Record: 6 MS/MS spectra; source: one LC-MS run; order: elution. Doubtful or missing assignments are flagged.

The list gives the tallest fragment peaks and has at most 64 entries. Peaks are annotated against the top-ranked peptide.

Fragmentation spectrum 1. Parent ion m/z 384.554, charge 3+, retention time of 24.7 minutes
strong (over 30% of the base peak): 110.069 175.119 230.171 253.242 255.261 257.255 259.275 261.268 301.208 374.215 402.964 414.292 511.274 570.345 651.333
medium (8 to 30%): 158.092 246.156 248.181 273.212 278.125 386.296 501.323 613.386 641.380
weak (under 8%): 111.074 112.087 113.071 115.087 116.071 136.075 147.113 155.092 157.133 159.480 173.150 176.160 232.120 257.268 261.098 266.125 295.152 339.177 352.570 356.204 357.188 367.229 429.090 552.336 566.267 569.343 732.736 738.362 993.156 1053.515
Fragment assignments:
- 175.119: y1+ +R
- 246.156: y2+ +A
- 374.215: y3+ +Q
- 511.274: y4+ +H
- 651.333: y6+ +S(-h2o)A
- 738.362: y7+ +S
- 301.208: b1+ +(tmt)-A
- 414.292: b2+ +L
- 501.323: b3+ +S
- 570.345: b4+ +S(-h2o)
- 641.380: b5+ +A
- 158.092: y1-NH3+
- 356.204: y3-H2O+
- 357.188: y3-NH3+
- 552.336: b4-H2O+
- 273.212: a1+
- 386.296: a2+
- 613.386: a5+
- 266.125: int. HQ
- 278.125: int. S(-h2o)AH
- 110.069: imm. H
- 112.087: imm. R-NH3
- 230.171: tag ion
- 111.074: imm. H isotope
Top hit: (tmt)-ALSS(-h2o)AHQAR (strong)

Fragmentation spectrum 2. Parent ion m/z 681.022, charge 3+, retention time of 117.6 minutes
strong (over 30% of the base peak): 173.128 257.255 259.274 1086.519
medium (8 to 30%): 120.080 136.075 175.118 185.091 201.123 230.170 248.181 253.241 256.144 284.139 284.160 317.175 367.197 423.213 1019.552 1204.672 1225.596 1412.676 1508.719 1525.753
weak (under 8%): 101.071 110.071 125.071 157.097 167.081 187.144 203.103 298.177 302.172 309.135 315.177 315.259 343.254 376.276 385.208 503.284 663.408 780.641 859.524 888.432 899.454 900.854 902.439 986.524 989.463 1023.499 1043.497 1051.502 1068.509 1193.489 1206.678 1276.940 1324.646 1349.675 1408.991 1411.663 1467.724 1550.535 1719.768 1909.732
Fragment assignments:
- 175.118: y1+ +R
- 902.439: y7+
- 989.463: y8+ +S
- 1086.519: y9+ +P
- 1525.753: y12+ +PWR
- 201.123: b2+ +SL
- 302.172: b3+ +T
- 1068.509: y9-H2O+
- 1225.596: y10-NH3+
- 1411.663: y11-NH3+
- 1508.719: y12-NH3+
- 284.160: b3-H2O+
- 385.208: b4-H2O+
- 173.128: a2+
- 157.097: int. PS-CO
- 167.081: int. PS-H2O
- 185.091: int. PS
- 203.103: int. TT
- 256.144: int. PW-CO
- 284.139: int. PW
- 101.071: imm. Q
- 136.075: imm. Y
Top hit: SLTTLPWRPSTYYQTAR (strong)

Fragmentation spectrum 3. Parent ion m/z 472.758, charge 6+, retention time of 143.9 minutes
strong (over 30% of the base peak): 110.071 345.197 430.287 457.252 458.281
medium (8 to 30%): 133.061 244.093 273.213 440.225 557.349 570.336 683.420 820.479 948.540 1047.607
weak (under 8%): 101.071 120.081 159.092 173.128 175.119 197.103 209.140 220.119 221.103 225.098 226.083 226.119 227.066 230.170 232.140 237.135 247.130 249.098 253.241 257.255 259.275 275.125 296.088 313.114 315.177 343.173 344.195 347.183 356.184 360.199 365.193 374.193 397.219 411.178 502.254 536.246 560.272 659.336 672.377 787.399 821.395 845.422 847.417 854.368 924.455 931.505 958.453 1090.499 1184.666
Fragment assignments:
- 175.119: y1+ +R
- 232.140: y2+ +G
- 360.199: y3+ +Q
- 457.252: y4+ +P
- 570.336: y5+ +L
- 683.420: y6+ +I
- 820.479: y7+ +H
- 948.540: y8+ +Q
- 1047.607: y9+ +V
- 1184.666: y10+ +H
- 345.197: b1+ +(tmt)-D
- 458.281: b2+ +L
- 557.349: b3+ +V
- 672.377: b4+ +D
- 343.173: y3-NH3+
- 440.225: y4-NH3+
- 931.505: y8-NH3+
- 430.287: a2+
- 197.103: int. SH-CO
- 209.140: int. VH-CO
- 225.098: int. SH
- 226.119: int. PQ
- 237.135: int. VH
- 244.093: int. DQ
- 247.130: int. HH-CO
- 275.125: int. HH
- 365.193: int. HVQ
- 374.193: int. VHH
- 411.178: int. SHW
- 502.254: int. HHVQ
- 560.272: int. HWVH
- 101.071: imm. Q
- 110.071: imm. H
- 159.092: imm. W
- 230.170: tag ion
Top hit: (tmt)-DLVDQSLSHWVHHVQHILPQGR as its M+1 isotope (very strong)

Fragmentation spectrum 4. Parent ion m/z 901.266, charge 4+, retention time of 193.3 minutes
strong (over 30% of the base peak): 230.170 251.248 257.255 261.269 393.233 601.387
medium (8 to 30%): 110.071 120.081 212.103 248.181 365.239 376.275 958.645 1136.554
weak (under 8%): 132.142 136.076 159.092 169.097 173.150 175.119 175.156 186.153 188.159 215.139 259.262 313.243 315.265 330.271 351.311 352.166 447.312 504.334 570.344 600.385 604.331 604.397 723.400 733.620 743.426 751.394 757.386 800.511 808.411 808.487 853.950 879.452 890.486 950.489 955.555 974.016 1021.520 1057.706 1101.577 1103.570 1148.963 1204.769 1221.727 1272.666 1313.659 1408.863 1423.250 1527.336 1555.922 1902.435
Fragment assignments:
- 376.275: y1+ +K(tmt)
- 447.312: y2+ +A
- 504.334: y3+ +G
- 601.387: y4+ +P
- 958.645: y5+ +K(tmt)
- 1057.706: y6+ +V
- 1204.769: y7+ +F
- 1408.863: y9+ +GF
- 1555.922: y10+ +F
- 393.233: b1+ +(tmt)-Y
- 604.331: b3+ +PN
- 751.394: b4+ +F
- 808.411: b5+ +G
- 879.452: b6+ +A
- 950.489: b7+ +A
- 1021.520: b8+ +A
- 1136.554: b9+ +D
- 974.016: b15++
- 1272.666: b20++
- 365.239: a1+
- 723.400: a4+
- 352.166: int. FGF
- 570.344: int. DK(tmt)P
- 604.397: int. FVK(tmt)
- 120.081: imm. F
- 136.076: imm. Y
- 230.170: tag ion
Top hit: (tmt)-YPNFGAAADK(tmt)PDGLAVFGFFVK(tmt)PGAK(tmt) as its M+1 isotope (very strong)

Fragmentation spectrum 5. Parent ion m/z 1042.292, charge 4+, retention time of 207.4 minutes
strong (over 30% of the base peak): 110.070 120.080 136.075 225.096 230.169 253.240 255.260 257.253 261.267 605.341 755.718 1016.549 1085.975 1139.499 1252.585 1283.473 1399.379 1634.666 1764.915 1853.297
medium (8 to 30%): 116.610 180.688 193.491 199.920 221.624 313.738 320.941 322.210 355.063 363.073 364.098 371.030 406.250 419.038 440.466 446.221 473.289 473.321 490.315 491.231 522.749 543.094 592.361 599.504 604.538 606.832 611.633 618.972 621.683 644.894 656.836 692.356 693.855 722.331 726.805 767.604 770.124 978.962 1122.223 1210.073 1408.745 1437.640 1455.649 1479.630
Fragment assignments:
- 490.315: y2+ +NK(tmt)
- 605.341: y3+ +D
- 1016.549: y7+
- 225.096: b2+ +SH
- 1139.499: b10+
- 1252.585: b11+ +I
- 473.289: y2-NH3+
- 110.070: imm. H
- 120.080: imm. F
- 136.075: imm. Y
- 230.169: tag ion
Top hit: SHSFYLAGFEIYMPIVSEDARPVLVQVTPTNVDNK(tmt) (weak)

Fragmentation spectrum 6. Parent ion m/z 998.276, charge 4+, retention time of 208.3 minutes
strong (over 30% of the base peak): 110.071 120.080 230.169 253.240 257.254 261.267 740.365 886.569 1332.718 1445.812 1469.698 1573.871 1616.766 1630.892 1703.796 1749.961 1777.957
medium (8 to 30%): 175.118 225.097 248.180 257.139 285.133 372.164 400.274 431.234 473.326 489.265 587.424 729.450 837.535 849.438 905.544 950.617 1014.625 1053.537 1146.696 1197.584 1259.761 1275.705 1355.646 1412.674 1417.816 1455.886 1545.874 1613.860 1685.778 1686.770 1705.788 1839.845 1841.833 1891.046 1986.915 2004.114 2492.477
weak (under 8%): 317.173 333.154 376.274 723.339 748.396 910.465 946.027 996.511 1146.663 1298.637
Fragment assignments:
- 175.118: y1+ +R
- 748.396: y6+
- 849.438: y7+ +T
- 587.424: b1+ +(tmt)-K(tmt)
- 886.569: b4+ +LAD
- 1014.625: b5+ +Q
- 1275.705: b7+ +C(cam)T
- 1332.718: b8+ +G
- 1445.812: b9+ +L
- 1573.871: b10+ +Q
- 1630.892: b11+ +G
- 1777.957: b12+ +F
- 1891.046: b13+ +L
- 946.027: b13++
- 2004.114: b14+ +I
- 1613.860: b11-NH3+
- 1417.816: a9+
- 1545.874: a10+
- 1749.961: a12+
- 333.154: int. QGF
- 372.164: int. FHS
- 110.071: imm. H
- 120.080: imm. F
- 230.169: tag ion
Top hit: (tmt)-K(tmt)LADQC(cam)TGLQGFLIFHSFGGPDQYTSLLMER as its M+2 isotope (strong)

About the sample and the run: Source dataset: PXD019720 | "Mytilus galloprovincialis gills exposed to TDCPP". The biological material was derived from Mytilus galloprovincialis. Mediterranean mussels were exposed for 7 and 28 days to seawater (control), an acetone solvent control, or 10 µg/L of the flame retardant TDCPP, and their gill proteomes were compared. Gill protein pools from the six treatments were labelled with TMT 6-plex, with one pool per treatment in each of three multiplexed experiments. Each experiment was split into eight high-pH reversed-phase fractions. The proteins underwent trypsin digestion. Spectra from LTQ Orbitrap Elite.